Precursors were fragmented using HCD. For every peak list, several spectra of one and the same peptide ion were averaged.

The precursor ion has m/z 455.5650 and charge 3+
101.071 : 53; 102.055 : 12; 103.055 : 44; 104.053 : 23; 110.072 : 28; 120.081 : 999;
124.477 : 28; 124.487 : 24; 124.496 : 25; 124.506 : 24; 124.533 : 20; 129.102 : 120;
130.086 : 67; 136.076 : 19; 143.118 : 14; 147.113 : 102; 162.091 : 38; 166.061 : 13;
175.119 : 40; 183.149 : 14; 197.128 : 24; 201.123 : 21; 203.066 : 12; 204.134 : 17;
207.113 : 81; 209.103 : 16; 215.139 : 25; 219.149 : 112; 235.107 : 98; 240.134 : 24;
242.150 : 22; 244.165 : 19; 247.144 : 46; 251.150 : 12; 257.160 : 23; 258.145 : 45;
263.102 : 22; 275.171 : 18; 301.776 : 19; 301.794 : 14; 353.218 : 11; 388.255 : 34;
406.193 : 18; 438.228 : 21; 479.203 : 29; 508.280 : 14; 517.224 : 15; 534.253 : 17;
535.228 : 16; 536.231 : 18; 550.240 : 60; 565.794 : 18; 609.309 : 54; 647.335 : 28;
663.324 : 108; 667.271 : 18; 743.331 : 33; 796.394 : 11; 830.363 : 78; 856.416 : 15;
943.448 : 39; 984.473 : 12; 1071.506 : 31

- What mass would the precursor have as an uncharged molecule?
  Evaluating 3 × (m/z − 1.00728) gives 1363.673 Da.

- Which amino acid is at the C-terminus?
  K, that is, lysine.

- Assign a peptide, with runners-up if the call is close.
  1) FSDQDRIDLQK: secure, 99%

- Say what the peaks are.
  101.07 Imm-Q, 120.08 Imm-F, 129.10 y1-H2O, 130.09 y1-NH3, 147.11 y1, 203.07 int. SD, 207.11 a2, 235.11 b2, 242.15 int. LQ, 257.16 y2-H2O, 258.15 y2-NH3, 275.17 y2, 388.26 y3, 508.28 y8^2, 565.79 y9^2, 609.31 y10^2

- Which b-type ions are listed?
  b2.